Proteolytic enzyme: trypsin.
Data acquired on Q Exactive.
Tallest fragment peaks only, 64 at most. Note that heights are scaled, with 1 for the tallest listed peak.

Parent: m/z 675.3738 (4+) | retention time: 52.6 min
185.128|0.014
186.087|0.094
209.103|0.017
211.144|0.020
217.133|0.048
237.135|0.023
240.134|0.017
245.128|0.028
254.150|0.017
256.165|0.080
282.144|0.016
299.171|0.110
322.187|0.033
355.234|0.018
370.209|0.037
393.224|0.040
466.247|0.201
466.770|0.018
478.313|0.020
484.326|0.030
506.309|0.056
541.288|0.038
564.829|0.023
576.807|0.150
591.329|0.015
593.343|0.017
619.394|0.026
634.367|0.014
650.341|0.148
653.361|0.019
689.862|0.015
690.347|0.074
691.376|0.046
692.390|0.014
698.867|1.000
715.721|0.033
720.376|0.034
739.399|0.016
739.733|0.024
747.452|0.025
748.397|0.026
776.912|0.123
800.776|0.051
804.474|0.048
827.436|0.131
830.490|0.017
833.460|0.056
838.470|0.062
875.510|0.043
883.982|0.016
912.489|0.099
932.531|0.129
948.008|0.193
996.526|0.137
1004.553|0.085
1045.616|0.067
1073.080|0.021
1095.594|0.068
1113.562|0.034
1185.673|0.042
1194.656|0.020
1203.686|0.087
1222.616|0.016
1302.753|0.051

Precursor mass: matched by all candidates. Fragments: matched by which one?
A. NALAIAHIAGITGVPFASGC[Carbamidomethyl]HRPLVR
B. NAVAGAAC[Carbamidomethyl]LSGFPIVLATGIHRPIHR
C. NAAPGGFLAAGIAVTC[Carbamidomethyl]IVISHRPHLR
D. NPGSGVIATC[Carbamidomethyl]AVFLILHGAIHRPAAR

Final answer: A, NALAIAHIAGITGVPFASGC[Carbamidomethyl]HRPLVR.

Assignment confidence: high, 99%
Ions assigned: 185.128 [AL internal], 186.087 [b2], 209.103 [AH internal], 211.144 [PL internal], 217.133 [PF-CO internal], 245.128 [PF internal], 254.150 [GVP internal], 282.144 [b3-NH3], 299.171 [b3], 322.187 [IAH internal], 370.209 [b4], 393.224 [AIAH internal], 466.247 [y12^3], 466.770 [b10^2], 484.326 [y4], 541.288 [y9^2], 564.829 [b12-H2O^2], 576.807 [y10^2], 593.343 [b13-H2O^2], 650.341 [y11^2], 689.862 [y12-H2O^2], 690.347 [y12-NH3^2], 698.867 [y12^2], 715.721 [y20^3], 739.399 [y21^3], 739.733 [y21^3 iso1], 748.397 [y13^2], 776.912 [y14^2], 800.776 [y23^3], 804.474 [b8], 827.436 [y15^2], 838.470 [y24^3], 875.510 [b9], 883.982 [y16^2], 912.489 [y17^2], 932.531 [b10], 948.008 [y18^2], 1004.553 [y19^2], 1045.616 [b11], 1073.080 [y20^2], 1185.673 [b13-H2O], 1203.686 [b13], 1302.753 [b14]
Likely also present: GVVVYLETTIEK/2 at m/z 675.88, with 256.165 [b3], 355.234 [b4], 591.329 [y5], 720.376 [y6], 833.460 [y7], 996.526 [y8], 1095.594 [y9], 1194.656 [y10]